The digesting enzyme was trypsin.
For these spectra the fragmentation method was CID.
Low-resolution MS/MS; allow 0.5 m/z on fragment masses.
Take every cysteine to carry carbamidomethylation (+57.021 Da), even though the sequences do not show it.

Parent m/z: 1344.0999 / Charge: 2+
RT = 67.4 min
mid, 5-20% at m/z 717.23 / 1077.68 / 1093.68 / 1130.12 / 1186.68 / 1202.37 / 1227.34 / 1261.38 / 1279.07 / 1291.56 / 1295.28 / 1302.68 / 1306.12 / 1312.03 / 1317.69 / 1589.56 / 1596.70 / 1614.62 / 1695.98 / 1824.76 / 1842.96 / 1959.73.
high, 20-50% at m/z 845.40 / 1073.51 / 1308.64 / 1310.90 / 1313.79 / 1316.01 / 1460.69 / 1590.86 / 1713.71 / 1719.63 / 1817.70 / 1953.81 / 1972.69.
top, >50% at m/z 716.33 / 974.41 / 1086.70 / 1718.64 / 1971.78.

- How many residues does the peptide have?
  Length: 24 residues.

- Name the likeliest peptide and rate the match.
  SLDLSPDAAVEEEEEVEEPEVDEK
Estimated probability: 0.99

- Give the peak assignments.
  716.33 (y6) | 717.23 (y6 iso1) | 845.40 (y7) | 974.41 (y8) | 1073.51 (y9) | 1077.68 (y19-18^2) | 1086.70 (y19^2) | 1130.12 (y20^2) | 1186.68 (y21^2) | 1202.37 (y10) | 1227.34 (b12) | 1291.56 (y23-18^2) | 1460.69 (y12) | 1589.56 (y13) | 1596.70 (b15-18) | 1614.62 (b15) | 1713.71 (b16) | 1718.64 (y14) | 1719.63 (y14 iso1) | 1817.70 (y15) | 1824.76 (b17-18) | 1842.96 (b17) | 1953.81 (b18-18) | 1959.73 (y17) | 1971.78 (b18) | 1972.69 (b18 iso1)

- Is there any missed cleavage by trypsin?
  There are none.

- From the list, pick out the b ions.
  b12, b15, b16, b17 and b18.